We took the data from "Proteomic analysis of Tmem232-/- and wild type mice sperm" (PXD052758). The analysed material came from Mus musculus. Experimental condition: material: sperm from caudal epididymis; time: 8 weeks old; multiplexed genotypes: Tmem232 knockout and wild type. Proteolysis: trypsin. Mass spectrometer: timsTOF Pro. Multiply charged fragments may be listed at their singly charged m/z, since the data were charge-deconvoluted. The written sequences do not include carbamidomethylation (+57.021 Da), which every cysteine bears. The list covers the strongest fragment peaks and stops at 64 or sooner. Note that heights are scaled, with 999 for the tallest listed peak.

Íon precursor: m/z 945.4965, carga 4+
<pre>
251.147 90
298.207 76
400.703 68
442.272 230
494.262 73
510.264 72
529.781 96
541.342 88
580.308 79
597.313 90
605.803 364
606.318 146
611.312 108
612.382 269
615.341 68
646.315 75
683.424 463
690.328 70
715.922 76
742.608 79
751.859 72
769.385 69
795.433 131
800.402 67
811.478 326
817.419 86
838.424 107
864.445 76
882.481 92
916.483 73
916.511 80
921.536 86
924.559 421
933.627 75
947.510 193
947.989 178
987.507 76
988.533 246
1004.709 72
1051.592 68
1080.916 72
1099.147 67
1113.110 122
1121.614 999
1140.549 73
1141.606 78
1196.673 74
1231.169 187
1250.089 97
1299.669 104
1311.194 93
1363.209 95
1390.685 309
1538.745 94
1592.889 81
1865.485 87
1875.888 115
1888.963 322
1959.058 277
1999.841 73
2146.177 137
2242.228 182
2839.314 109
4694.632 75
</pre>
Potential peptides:
* LHPAPEATVAATCAFPSVQAAVDSTVQILQAAVPVAR + a sodium ion in place of a proton (+21.982 Da) (site open) - uncertain, 40%
Peak assignments:
m/z 442.272: y4+
m/z 541.342: y5+ +V
m/z 612.382: y6+ +A
m/z 683.424: y7+ +A
m/z 811.478: y8+ +Q
m/z 924.559: y9+ +L
m/z 795.433: y15++
m/z 1959.058: y19+
m/z 2242.228: y22+ +PSV
m/z 1121.614: y22++
m/z 251.147: b2+ +LH
m/z 817.419: b8+
m/z 916.483: b9+ +V
m/z 987.507: b10+ +A
m/z 494.262: b10++
m/z 529.781: b11++ +A
m/z 580.308: b12++ +T
m/z 1390.685: b14+ +CA
m/z 769.385: b15++ +F
m/z 1113.110: y22-NH3++
m/z 1141.606: b12-H2O+